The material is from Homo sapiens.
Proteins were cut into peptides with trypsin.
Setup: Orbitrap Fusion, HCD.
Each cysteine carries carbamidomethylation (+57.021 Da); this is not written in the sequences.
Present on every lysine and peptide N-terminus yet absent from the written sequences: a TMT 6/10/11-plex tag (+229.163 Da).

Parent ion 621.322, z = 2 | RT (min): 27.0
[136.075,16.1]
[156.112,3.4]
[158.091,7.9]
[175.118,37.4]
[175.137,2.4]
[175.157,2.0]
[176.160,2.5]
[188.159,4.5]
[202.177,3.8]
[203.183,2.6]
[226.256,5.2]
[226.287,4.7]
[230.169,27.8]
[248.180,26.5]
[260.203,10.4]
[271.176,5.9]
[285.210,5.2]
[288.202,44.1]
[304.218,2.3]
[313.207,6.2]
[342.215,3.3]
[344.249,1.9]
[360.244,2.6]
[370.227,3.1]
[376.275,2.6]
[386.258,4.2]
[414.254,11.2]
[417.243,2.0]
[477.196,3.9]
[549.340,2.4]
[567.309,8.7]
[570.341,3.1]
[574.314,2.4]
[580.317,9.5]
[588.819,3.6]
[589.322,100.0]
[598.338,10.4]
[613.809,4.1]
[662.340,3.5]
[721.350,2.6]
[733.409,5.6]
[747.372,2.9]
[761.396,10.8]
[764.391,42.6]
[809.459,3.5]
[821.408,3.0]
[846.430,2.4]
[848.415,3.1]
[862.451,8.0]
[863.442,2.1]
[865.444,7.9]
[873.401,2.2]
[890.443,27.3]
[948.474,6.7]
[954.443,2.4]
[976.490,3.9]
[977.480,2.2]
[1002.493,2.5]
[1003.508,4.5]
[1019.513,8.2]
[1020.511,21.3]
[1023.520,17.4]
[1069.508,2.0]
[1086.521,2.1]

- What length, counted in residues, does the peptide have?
  8 amino acid residues.

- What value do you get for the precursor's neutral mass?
  1240.629 Da, from (m/z − 1.00728) × 2.

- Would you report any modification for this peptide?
  Yes, it carries oxidation on M1.

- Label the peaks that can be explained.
  175.12,y(1) +R
288.20,y(2) +I
417.24,y(3) +E
580.32,y(4) +Y
764.39,y(6) +PS
865.44,y(7) +T
662.34,b(4)
954.44,b(6) +YE
158.09,y(1)-NH3
271.18,y(2)-NH3
747.37,y(6)-NH3
848.42,y(7)-NH3
414.25,b(2)-CH4SO
598.34,b(4)-CH4SO
890.44,b(6)-CH4SO
589.32,precursor-CH4SO²⁺
477.20,PSYE internal
136.08,imm Y
230.17,whole tag

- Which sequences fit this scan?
  M[Oxidation]TPSYEIR (prob. 0.99)

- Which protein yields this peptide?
  ATP-dependent RNA helicase A (DHX9, Q08211), residues 17 to 24.

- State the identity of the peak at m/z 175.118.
  Identity of m/z 175.118: y(1) - the last residue (R), charge 1+.